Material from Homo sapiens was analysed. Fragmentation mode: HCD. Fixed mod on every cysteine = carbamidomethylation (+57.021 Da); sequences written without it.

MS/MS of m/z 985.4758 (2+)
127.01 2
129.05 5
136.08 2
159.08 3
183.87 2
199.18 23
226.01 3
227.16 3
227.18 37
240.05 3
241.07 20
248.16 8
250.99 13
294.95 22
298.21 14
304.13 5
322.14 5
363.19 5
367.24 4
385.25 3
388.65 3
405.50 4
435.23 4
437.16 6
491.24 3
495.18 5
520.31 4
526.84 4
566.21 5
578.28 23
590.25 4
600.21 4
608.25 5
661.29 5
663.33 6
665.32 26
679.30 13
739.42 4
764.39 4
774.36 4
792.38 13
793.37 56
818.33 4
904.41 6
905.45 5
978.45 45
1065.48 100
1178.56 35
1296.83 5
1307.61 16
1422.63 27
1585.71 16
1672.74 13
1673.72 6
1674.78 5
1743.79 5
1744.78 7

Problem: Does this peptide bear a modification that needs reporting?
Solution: No modification to report.

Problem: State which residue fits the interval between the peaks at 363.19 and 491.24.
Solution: The separation is 128.05, consistent with glutamine (Q) at residue mass 128.06.

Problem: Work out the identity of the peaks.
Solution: y2 248.16; y3 363.19; y4 491.24; y5 578.28; y6 665.32; y8 793.37; y10 978.45; y11 1065.48; y12 1178.56; y13 1307.61; y14 1422.63; y15 1585.71; y16 1672.74; y17 1743.79; b2 227.18; b3 298.21; b4 385.25; b6 663.33; b7 792.38; b8 905.45; y9-NH3 904.41; b4-H2O 367.24; b7-H2O 774.36; a2 199.18; internal-AS 159.08; internal-ASY-H2O 304.13; internal-ASY 322.14; internal-LASY 435.23; internal-ASYD 437.16; Imm-Y 136.08

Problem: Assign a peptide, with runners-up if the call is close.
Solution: LLASYDEISGQGASSQDTK [0.99]